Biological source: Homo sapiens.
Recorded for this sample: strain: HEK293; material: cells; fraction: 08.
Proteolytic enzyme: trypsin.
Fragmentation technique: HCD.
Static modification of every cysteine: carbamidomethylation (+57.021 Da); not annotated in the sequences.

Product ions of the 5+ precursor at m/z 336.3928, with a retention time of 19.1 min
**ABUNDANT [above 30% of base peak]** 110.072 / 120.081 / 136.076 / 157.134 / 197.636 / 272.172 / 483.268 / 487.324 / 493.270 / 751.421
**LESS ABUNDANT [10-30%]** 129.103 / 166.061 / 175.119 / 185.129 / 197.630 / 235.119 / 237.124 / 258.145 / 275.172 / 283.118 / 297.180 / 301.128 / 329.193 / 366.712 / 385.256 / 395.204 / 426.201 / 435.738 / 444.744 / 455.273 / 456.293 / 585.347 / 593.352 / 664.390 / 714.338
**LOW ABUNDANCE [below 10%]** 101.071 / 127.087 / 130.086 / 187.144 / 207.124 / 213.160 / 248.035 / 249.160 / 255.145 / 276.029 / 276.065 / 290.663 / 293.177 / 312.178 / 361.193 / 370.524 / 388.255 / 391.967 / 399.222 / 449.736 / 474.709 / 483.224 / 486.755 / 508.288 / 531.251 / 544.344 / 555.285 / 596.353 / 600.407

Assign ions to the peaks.
ion	m/z
y1 +R	175.119
y2 +P	272.172
y3 +L	385.256
y4 +A	456.293
y5 +H	593.352
y5^2+	297.180
y6 +A	664.390
y7 +S	751.421
y8^2+ +H	444.744
y9^2+ +P	493.270
b6	596.353
y2-17	255.145
y8-18^2+	435.738
a2	187.144
int TRA	329.193
imm(H)	110.072

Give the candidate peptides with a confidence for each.
LTRAPGPPHSAHALPR - 99%

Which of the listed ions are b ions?
b6.

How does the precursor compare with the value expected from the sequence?
The calculated m/z comes out at 336.3917, for an error of +3.2 ppm.

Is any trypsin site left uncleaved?
1 (after R3).